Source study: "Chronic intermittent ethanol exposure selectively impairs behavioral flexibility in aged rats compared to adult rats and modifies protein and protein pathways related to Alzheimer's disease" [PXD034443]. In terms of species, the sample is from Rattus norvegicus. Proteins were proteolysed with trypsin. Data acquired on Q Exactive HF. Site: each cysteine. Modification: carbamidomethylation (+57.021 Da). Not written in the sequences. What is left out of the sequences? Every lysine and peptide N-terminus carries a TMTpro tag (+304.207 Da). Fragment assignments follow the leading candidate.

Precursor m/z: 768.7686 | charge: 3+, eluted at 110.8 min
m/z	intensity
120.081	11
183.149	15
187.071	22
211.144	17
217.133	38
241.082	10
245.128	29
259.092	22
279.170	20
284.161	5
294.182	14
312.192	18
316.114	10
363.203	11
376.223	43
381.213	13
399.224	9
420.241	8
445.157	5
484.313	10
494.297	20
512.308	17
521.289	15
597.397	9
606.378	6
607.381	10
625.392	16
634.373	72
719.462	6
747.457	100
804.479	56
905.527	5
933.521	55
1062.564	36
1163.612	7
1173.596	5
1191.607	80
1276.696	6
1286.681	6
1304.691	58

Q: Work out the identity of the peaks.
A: y2 (279.170); y3 (376.223); b1 (420.241); b2 (521.289); b3 (634.373); b4 (747.457); b5 (804.479); b6 (933.521); b7 (1062.564); b8 (1191.607); b9 (1304.691); b8-H2O (1173.596); b9-H2O (1286.681); a3 (606.378); a4 (719.462); a6 (905.527); a8 (1163.612); a9 (1276.696); LP-CO internal (183.149); GE internal (187.071); LP internal (211.144); PF-CO internal (217.133); EE-H2O internal (241.082); PF internal (245.128); EE internal (259.092); PLT-H2O internal (294.182); PLT internal (312.192); GEE internal (316.114); PLTS internal (399.224); GEEE internal (445.157); PLTSL internal (512.308); PLTSLL internal (625.392); F immonium (120.081)

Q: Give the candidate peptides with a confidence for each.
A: DTLLGEEELPLTSLLPFL
Assignment confidence: confident, 99%
Also possible: none close

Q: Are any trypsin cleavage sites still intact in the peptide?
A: None present.